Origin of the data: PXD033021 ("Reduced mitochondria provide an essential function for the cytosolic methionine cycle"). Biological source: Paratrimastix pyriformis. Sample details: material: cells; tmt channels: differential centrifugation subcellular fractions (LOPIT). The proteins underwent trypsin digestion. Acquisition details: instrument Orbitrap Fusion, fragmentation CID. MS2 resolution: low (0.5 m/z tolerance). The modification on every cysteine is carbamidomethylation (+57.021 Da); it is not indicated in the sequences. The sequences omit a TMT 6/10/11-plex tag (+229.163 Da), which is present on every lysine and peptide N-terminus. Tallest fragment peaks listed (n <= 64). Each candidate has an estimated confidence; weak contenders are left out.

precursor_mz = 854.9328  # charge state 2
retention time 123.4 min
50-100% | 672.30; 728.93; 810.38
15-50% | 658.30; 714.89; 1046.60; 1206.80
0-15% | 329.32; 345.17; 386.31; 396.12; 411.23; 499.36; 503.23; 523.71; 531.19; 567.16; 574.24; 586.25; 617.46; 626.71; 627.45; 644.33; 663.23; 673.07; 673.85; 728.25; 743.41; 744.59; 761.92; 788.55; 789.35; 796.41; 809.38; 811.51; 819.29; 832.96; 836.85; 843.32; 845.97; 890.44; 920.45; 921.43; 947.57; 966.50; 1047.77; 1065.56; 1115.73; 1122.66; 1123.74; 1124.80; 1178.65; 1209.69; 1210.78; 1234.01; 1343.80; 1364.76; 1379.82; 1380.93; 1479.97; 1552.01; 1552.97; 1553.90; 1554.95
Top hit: DGELVFGVCHIYA
Confidence: 99%
PTMs: only the fixed ones; Theoretical neutral mass: 1707.8493 Da; Error: +1.0 ppm; Intensity explained: 66%; Bonds covered: 11 of 12; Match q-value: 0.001; Stretches of unproven order: G2-E3
Ions assigned: {"728.93": "b11 2+", "672.30": "b10 2+", "810.38": "b12 2+", "1046.60": "b8", "1206.80": "b9", "743.41": "b5", "845.97": "precursor-H2O 2+", "890.44": "b6", "947.57": "b7", "819.29": "y7", "663.23": "y5", "966.50": "y8", "644.33": "b4", "1343.80": "b10", "531.19": "b3", "1047.77": "b8 isotope", "345.17": "b1", "1364.76": "y12", "744.59": "b5 isotope", "1065.56": "y9"}